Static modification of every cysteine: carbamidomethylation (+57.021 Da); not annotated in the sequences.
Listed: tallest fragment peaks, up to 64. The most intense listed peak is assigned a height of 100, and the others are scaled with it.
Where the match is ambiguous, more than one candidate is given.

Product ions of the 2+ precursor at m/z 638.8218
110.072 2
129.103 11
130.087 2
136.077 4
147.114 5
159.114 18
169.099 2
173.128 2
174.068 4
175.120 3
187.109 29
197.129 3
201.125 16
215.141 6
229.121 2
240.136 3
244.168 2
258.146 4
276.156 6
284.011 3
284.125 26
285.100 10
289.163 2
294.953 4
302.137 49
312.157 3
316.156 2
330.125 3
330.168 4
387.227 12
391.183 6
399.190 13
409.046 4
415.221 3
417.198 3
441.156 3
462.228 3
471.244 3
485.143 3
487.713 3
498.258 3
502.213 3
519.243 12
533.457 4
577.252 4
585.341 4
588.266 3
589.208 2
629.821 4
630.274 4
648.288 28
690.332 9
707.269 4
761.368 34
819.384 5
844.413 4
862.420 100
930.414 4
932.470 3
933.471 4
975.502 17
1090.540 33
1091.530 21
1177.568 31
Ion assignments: {"147.114": "y1 +K", "276.156": "y2 +E", "391.183": "y3 +D", "519.243": "y4 +Q", "648.288": "y5 +E", "761.368": "y6 +L", "862.420": "y7 +T", "975.502": "y8 +I", "1090.540": "y9 +D", "1177.568": "y10 +S", "187.109": "b2 +VS", "302.137": "b3 +D", "415.221": "b4 +I", "129.103": "y1-H2O", "130.087": "y1-NH3", "258.146": "y2-H2O", "502.213": "y4-NH3", "630.274": "y5-H2O", "844.413": "y7-H2O", "169.099": "b2-H2O", "284.125": "b3-H2O", "498.258": "b5-H2O", "159.114": "a2", "387.227": "a4", "629.821": "precursor-H2O^2", "197.129": "IT-H2O internal", "201.125": "DI-CO internal", "215.141": "IT internal", "229.121": "DI internal", "312.157": "DIT-H2O internal", "330.168": "DIT internal", "417.198": "SDIT internal"}
Sequence: VSDITLEQDEK (very high, 99%)
Formula: C53H89N13O23
Precursor error: +7.5 ppm
Explained intensity: 77%
Organism: Homo sapiens

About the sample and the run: Sample source (organism): Homo sapiens. How were the ions fragmented? By HCD.